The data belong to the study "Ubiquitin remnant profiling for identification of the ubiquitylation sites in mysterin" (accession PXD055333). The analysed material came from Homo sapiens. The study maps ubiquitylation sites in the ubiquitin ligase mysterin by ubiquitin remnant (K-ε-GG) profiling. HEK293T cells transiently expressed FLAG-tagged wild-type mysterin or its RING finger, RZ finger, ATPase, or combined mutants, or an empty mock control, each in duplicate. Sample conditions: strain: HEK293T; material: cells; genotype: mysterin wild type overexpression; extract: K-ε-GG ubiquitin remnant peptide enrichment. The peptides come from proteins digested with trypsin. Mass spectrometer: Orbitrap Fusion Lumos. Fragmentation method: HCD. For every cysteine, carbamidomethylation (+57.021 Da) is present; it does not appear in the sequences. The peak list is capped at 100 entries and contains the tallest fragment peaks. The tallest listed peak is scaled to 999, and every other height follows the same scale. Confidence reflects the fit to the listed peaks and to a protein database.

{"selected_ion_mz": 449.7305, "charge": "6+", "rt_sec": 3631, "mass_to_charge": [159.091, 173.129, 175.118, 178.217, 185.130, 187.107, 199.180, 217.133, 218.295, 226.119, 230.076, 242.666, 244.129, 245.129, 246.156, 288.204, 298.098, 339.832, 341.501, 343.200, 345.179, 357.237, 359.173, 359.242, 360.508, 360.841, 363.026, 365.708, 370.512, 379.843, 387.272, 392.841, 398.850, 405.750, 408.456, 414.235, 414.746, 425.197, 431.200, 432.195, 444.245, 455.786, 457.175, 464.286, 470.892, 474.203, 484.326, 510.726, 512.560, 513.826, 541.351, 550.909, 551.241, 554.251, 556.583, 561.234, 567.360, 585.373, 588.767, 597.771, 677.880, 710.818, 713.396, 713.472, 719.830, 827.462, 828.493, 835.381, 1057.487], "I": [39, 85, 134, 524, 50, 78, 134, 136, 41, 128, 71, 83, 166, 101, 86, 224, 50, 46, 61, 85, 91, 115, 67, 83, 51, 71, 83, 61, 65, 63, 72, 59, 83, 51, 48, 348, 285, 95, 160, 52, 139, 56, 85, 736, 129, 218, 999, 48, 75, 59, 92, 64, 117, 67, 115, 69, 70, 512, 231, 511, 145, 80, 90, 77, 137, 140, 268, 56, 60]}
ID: HCEHTK[GG]SLSPFNDVVDKTPVIR - 99%
Precursor mass error: +0.1 ppm
Matched intensity: 63%
Cleavages seen: 14 of 21
Protein: E3 ubiquitin-protein ligase RNF213 (RNF213, Q63HN8)
Location: 4110-4131
Observed mass: 2692.339 Da
Annotated peaks:
- y1, 175.118
- y2, 288.204
- y3, 387.272
- y4, 484.326
- y4 2+, 242.666
- y5, 585.373
- y6, 713.472
- y6 2+, 357.237
- y7, 828.493
- y7 2+, 414.746
- y8 2+, 464.286
- y9 2+, 513.826
- b2, 298.098
- b8 2+, 554.251
- b9 2+, 597.771
- b9 3+, 398.850
- b10 3+, 431.200
- b11 2+, 719.830
- b13 3+, 556.583
- y5-H2O, 567.360
- y7-H2O 2+, 405.750
- b9-H2O 2+, 588.767
- b11-H2O 2+, 710.818
- int PF-CO, 217.133
- int ND, 230.076
- int DK, 244.129
- int PF, 245.129
- int VDK, 343.200
- int DKT, 345.179
- int PFN, 359.173
- int VDKT, 444.245
- int PFND, 474.203